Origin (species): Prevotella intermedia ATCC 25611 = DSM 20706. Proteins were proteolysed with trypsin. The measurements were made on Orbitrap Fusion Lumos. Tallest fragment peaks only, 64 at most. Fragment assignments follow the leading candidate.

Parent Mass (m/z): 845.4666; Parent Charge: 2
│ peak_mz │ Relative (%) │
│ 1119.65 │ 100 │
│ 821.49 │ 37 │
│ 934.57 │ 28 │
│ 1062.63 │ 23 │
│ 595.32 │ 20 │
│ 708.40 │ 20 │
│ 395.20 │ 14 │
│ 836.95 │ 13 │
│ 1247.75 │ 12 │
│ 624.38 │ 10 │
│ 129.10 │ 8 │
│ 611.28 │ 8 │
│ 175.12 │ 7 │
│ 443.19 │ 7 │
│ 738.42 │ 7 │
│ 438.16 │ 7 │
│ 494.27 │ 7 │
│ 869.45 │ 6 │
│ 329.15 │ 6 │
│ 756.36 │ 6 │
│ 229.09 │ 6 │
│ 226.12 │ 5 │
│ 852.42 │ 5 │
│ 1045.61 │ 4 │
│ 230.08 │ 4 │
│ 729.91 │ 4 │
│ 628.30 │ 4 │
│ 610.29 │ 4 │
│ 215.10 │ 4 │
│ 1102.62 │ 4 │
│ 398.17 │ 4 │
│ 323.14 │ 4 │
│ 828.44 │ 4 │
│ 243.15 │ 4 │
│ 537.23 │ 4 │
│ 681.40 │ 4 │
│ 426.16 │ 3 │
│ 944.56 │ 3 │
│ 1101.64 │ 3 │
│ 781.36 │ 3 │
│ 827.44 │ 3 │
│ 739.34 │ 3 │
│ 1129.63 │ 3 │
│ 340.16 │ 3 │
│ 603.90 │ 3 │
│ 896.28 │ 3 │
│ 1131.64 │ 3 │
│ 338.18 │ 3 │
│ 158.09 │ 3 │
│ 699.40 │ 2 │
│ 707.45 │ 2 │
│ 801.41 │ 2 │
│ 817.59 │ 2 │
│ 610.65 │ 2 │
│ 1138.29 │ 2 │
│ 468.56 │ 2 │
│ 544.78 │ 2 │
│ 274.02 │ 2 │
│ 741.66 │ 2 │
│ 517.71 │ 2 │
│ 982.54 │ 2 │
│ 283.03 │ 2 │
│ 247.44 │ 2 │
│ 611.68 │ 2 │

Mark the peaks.
- y(1) +R, 175.12
- y(2) +Y, 338.18
- y(3) +G, 395.20
- y(4) +V, 494.27
- y(5) +T, 595.32
- y(6) +L, 708.40
- y(7) +L, 821.49
- y(8) +I, 934.57
- y(9) +Q, 1062.63
- y(10) +G, 1119.65
- y(11) +K, 1247.75
- y(11)^2, 624.38
- y(12)^2 +N, 681.40
- y(13)^2 +N, 738.42
- b(2) +VD, 215.10
- b(3) +N, 329.15
- b(4) +N, 443.19
- b(6) +KG, 628.30
- b(7) +Q, 756.36
- b(8) +I, 869.45
- y(1)-17, 158.09
- y(9)-17, 1045.61
- y(10)-18, 1101.64
- y(10)-17, 1102.62
- y(13)-17^2, 729.91
- b(4)-17, 426.16
- b(6)-18, 610.29
- b(6)-17, 611.28
- b(7)-17, 739.34
- b(8)-17, 852.42
- precursor-17^2, 836.95
- internal-NN, 229.09
- internal-DN, 230.08
- internal-NK, 243.15

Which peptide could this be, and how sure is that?
VDNNKGQILLTVGYR, confident, 99%

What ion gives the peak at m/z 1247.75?
At m/z 1247.75 the ion is y(11), which denotes the last 11 residues (KGQILLTVGYR), charge 1+.

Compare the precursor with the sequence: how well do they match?
The calculated value is m/z 845.4678, and the resulting error is -1.4 ppm.

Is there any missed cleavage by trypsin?
Yes: after K5 (1 in all).